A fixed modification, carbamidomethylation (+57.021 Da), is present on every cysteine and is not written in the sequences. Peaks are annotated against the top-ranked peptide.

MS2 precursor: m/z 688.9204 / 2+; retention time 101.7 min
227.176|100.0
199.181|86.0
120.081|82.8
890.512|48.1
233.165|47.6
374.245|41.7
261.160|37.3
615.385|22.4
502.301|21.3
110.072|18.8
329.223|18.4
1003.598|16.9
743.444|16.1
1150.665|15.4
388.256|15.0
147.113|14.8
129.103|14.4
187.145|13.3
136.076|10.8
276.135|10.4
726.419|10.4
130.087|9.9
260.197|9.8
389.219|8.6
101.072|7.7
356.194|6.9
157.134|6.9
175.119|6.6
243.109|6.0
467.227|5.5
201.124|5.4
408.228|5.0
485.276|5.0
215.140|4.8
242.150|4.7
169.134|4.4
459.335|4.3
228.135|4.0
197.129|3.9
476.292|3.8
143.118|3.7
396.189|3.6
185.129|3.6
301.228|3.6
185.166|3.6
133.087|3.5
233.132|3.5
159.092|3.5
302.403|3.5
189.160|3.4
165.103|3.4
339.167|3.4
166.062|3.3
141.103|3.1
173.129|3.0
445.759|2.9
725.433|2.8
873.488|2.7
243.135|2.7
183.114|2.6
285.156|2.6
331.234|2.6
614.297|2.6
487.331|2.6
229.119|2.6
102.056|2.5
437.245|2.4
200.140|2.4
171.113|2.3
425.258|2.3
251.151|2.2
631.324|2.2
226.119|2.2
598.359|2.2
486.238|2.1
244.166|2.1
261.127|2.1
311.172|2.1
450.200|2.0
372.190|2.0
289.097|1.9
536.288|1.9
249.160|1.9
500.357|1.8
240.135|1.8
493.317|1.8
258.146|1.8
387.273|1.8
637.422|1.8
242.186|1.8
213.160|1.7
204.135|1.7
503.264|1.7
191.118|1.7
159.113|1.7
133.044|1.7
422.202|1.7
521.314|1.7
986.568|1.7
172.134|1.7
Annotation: y1 (147.11), y2 (260.20), y3 (331.23), y4 (388.26), y5 (502.30), y6 (615.39), y7 (743.44), y8 (890.51), y8++ (445.76), y9 (1003.60), y10 (1150.67), b2 (227.18), b3 (374.25), b4 (487.33), y1-H2O (129.10), y1-NH3 (130.09), y2-H2O (242.19), y5-NH3 (485.28), y6-NH3 (598.36), y7-NH3 (726.42), y8-NH3 (873.49), y8-NH3++ (437.25), y9-NH3 (986.57), a2 (199.18), a4 (459.34), int. AL-CO (157.13), int. AL (185.13), int. LN-CO (200.14), int. LN (228.14), int. LF-CO (233.17), int. QL (242.15), int. NGA (243.11), int. LF (261.16), int. FQ (276.14), int. LNG (285.16), int. QLN (356.19), int. LFQ (389.22), int. FLF (408.23), int. FQLN (503.26), int. LFLF (521.31), int. FLFQ (536.29), Imm-Q (101.07), Imm-F (120.08)
What it could be:
1. LLFLFQLNGALK (prob. 0.99)
Calculated monoisotopic mass: 1375.8228 Da | Precursor error: +2.5 ppm | Explained intensity: 77% | Bond coverage: 10 of 11 | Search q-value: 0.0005 | Protein match: Nonsense-mediated mRNA decay factor SMG8 (SMG8, Q8ND04)

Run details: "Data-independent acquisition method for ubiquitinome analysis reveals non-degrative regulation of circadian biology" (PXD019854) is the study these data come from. The analysed material came from Homo sapiens. Experimental condition: strain: U2OS; material: cells; treatment: MG132 (proteasome inhibitor); dose: 10 µM; time: 4 h; medium: DMEM with 10% fetal bovine serum; extract: diGly (K-ε-GG) antibody enrichment; fraction: pool P2. Digestion of the proteins employed trypsin. The fragmentation method was HCD, and the measurements were made on Q Exactive.